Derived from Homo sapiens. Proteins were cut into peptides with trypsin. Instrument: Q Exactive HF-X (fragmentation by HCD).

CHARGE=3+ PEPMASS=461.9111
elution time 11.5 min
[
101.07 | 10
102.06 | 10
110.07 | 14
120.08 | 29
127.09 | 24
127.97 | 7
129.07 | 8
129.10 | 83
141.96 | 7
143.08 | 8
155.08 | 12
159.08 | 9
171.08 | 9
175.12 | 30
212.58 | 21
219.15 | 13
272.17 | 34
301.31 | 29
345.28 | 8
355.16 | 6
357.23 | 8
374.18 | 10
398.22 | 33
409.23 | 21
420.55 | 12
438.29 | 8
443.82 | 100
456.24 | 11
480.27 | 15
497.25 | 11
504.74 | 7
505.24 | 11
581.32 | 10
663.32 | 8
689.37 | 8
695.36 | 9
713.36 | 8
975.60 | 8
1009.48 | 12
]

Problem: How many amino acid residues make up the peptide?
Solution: 13 residues in total.

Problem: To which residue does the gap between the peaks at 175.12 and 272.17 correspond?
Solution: The gap is 97.05, which matches proline (P), residue mass 97.05.

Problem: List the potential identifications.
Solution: KFVGGAENTAHPR
How sure: high
Other contenders: none

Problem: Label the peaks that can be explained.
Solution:
102.06  imm(E)
110.07  imm(H)
120.08  imm(F)
175.12  y1
272.17  y2
357.23  b3-H2O
409.23  y3
456.24  parent-NH3 3+
480.27  y4
505.24  y10 2+
581.32  y5
689.37  b7
695.36  y6
1009.48  y10

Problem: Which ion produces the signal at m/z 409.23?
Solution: The signal at m/z 409.23 corresponds to y3, namely the last 3 residues (HPR), charge 1+.

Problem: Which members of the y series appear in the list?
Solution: y1, y2, y3, y4, y5, y6 and y10.